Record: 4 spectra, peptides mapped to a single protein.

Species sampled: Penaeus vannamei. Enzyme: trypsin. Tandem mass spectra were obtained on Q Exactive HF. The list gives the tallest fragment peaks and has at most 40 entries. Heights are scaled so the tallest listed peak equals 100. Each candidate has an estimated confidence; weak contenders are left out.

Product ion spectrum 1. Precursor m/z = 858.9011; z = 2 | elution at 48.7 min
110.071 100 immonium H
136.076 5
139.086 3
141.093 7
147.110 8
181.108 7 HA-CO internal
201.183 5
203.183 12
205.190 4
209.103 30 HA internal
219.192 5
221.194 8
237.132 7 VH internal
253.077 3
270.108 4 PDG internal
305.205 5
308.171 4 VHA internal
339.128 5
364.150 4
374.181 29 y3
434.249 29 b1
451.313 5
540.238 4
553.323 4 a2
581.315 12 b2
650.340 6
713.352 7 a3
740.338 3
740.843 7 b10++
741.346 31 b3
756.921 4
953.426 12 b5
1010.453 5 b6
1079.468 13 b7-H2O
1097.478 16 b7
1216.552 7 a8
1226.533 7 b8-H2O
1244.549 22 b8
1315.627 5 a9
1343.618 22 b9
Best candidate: (itraq8)-EFC(cam)PDGSFVHAF, 0.99

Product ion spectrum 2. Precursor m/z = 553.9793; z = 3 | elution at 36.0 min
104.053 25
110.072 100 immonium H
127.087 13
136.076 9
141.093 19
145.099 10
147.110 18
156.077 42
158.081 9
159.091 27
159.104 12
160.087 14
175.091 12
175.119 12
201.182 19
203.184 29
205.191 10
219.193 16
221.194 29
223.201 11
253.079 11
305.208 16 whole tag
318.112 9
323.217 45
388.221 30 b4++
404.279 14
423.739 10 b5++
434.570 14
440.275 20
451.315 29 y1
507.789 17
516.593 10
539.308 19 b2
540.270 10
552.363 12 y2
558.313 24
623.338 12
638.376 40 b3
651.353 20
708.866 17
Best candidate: (itraq8)-SFVHAFDTK(itraq8), 0.99

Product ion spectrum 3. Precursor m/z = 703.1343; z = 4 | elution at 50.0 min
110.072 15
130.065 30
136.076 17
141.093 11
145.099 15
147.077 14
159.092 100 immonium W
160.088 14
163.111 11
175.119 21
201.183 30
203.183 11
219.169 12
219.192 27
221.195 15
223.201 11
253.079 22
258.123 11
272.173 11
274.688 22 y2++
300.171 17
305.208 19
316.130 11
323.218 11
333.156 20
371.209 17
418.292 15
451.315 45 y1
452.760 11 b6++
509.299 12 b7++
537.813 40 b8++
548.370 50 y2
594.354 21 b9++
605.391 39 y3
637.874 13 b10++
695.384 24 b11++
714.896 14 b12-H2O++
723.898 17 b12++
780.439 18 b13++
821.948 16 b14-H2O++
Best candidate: (itraq8)-RPSTSALGLSN(deam)GLTWGDWGPK(itraq8), 0.98

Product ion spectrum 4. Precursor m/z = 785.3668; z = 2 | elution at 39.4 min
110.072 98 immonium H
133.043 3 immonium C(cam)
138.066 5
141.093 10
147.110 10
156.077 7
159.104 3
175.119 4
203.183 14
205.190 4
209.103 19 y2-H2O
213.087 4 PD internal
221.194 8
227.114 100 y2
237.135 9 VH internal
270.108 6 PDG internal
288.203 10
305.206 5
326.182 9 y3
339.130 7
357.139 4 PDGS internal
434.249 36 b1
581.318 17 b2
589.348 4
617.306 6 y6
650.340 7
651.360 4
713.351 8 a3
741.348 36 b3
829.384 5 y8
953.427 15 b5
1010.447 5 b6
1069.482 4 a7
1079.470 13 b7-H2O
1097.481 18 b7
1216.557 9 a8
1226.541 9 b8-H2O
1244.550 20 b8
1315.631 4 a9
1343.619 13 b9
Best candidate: (itraq8)-EFC(cam)PDGSFVHA, 0.99

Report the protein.
Vitelline membrane outer layer 1-like protein (C7M84_007384, A0A3R7PJR9).

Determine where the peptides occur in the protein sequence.
RPSTSALGLSNGLTWGDWGPK (26-46), EFCPDGSFVHA (47-57), EFCPDGSFVHAF (47-58), SFVHAFDTK (53-61).

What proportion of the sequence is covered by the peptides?
The peptides cover 36 of the 140 residues, i.e. 26%.